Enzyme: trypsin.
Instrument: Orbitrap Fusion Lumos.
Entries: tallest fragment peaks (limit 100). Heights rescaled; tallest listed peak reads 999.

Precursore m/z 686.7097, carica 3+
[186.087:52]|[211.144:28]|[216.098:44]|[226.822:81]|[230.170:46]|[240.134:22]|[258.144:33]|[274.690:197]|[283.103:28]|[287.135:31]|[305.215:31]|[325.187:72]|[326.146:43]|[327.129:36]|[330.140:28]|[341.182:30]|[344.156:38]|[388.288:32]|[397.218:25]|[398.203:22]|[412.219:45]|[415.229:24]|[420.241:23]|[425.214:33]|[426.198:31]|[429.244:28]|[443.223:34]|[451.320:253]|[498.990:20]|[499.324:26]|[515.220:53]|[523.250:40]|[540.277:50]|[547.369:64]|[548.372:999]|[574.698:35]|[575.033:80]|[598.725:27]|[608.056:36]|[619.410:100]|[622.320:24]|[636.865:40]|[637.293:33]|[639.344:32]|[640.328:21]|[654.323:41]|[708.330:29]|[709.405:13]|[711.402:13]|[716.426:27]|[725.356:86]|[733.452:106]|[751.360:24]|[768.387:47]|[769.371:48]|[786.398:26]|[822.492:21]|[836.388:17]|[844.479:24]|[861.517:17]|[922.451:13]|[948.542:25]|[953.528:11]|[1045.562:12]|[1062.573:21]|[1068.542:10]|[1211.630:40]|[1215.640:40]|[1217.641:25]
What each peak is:
451.320 y1
548.372 y2
274.690 y2 2+
619.410 y3
733.452 y4
861.517 y5
948.542 y6
636.865 y9 2+
186.087 b2
287.135 b3
344.156 b4
443.223 b5
786.398 b8
716.426 y4-NH3
844.479 y5-NH3
1045.562 y7-NH3
326.146 b4-H2O
327.129 b4-NH3
425.214 b5-H2O
426.198 b5-NH3
639.344 b7-H2O
640.328 b7-NH3
768.387 b8-H2O
769.371 b8-NH3
415.229 a5
211.144 internal PI
216.098 internal NT
240.134 internal TGV-H2O
258.144 internal TGV
325.187 internal PIN
330.140 internal NSQ
412.219 internal PINS
540.277 internal PINSQ
654.323 internal PINSQN
305.215 whole tag
Match: ANTGVTLEPINSQNAPK[TMTpro]
Posterior probability: 0.99
Chemical formula: C82[13C]7H149N23[15N]2O30 | Calculated monoisotopic mass: 2057.1078 Da | Intensity explained: 71% | Bond coverage: 11 of 16 | Precursor neutral mass: 2057.107 Da | Stretches of unproven order: A1-N2, T6-E8, P9-N11